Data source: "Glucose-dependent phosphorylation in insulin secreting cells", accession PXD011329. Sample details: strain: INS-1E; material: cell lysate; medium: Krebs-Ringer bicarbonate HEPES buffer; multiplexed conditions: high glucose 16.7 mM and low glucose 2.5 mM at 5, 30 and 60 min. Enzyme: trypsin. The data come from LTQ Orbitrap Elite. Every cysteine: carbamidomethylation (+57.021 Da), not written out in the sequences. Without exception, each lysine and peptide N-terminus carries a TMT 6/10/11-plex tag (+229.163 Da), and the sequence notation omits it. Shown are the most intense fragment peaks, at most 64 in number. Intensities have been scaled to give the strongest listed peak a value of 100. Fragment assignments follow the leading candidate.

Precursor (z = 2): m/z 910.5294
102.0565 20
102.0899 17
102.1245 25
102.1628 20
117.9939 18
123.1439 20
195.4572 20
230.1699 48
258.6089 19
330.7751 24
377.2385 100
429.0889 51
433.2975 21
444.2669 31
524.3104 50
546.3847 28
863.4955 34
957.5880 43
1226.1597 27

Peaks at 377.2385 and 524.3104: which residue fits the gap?
Here the gap is 147.0719, a match for phenylalanine (F) with its residue mass of 147.0684.

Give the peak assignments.
433.2975 y2 +GK; 546.3847 y3 +I; 957.5880 y6 +PWQ; 377.2385 b1 +F; 524.3104 b2 +F; 863.4955 b5 +PLE; 102.0565 imm. E; 230.1699 tag ion

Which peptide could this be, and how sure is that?
1. FFPLEPWQIGK - 0.99

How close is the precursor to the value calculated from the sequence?
A theoretical m/z of 910.5292 puts the error at +0.2 ppm.

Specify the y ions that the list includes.
y2, y3 and y6.

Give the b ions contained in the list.
b1, b2 and b5.